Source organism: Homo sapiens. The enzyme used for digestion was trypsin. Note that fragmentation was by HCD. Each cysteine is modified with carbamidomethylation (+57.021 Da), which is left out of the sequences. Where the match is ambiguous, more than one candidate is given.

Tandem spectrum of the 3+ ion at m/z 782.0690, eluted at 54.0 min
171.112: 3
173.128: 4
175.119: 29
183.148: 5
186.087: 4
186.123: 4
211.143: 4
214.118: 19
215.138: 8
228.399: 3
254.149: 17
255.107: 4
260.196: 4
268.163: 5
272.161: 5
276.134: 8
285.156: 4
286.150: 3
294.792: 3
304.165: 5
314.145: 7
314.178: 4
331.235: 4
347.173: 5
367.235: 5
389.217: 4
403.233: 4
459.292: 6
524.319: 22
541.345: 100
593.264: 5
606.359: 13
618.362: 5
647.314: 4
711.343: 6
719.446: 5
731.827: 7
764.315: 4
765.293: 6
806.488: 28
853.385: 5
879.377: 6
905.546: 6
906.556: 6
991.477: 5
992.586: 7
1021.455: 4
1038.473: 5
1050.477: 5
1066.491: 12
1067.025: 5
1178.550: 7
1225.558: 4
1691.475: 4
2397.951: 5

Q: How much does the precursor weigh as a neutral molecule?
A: 2343.185 Da, found by subtracting 1.00728 from the m/z and multiplying the difference by 3.

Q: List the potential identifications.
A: [+43.0058]-AVTGYRDPYTGQSVSLFQALK - secure

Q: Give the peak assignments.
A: a2 = 186.123; b2 = 214.118; y2 = 260.196; y3 = 331.235; int FQA = 347.173; int LFQ = 389.217; y4 = 459.292; y5 = 606.359; y6 = 719.446; y7 = 806.488; y8 = 905.546; y8 isotope = 906.556; y9 = 992.586; b9 = 1066.491

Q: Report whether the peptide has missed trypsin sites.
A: Missed after R6; count 1.

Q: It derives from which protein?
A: Plectin (PLEC, Q15149), residues 3238 to 3258.

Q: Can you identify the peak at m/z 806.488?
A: The peak at m/z 806.488 is y7: the last 7 residues (SLFQALK), charge 1+.

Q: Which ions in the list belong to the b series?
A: b2 and b9.